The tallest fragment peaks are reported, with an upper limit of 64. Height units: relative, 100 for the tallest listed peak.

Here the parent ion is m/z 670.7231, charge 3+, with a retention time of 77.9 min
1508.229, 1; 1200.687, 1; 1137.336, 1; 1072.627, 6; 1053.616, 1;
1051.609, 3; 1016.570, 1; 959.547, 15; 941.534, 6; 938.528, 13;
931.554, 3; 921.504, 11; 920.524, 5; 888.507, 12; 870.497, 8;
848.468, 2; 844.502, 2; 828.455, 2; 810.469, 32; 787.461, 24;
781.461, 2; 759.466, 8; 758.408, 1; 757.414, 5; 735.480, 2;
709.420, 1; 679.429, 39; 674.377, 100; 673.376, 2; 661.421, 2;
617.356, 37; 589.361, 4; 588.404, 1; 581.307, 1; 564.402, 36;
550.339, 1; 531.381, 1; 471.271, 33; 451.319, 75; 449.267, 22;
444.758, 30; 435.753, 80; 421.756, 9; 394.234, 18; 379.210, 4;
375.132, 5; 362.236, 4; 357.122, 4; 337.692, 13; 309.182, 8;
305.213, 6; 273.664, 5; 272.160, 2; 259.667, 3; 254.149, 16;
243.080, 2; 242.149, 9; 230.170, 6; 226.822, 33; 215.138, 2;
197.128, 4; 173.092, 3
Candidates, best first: {"(+304.21)-GSPAGITALQMDIK(+304.21)": "99%"}
PTMs: a TMTpro tag on the N-terminus and a TMTpro tag on K14 | Calculated monoisotopic mass: 2009.1476 Da | Error: -0.1 ppm | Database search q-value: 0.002 | Protein's organism: Bdellovibrio bacteriovorus | Neutral mass: 2009.147 Da | Peptide ends: one end was not made by the enzyme
Fragment annotation: {"b5": 674.377, "y1": 451.319, "y3": 679.429, "b4": 617.356, "y2": 564.402, "y4": 810.469, "b6": 787.461, "b2": 449.267, "GIT-H2O internal": 254.149, "b8": 959.547, "y5": 938.528, "b7": 888.507, "y5-NH3": 921.504, "LQ internal": 242.149, "a6": 759.466, "b7-H2O": 870.497, "b8-H2O": 941.534, "whole tag": 305.213, "b9": 1072.627, "QMD internal": 375.132, "y5-H2O": 920.524, "a4": 589.361, "b1": 362.236, "IT-H2O internal": 197.128, "TA internal": 173.092, "y6": 1051.609, "a8": 931.554, "y3-H2O": 661.421, "IT internal": 215.138, "GIT internal": 272.160, "b10": 1200.687}

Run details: Proteins were proteolysed with trypsin. MS used: Orbitrap Fusion Lumos.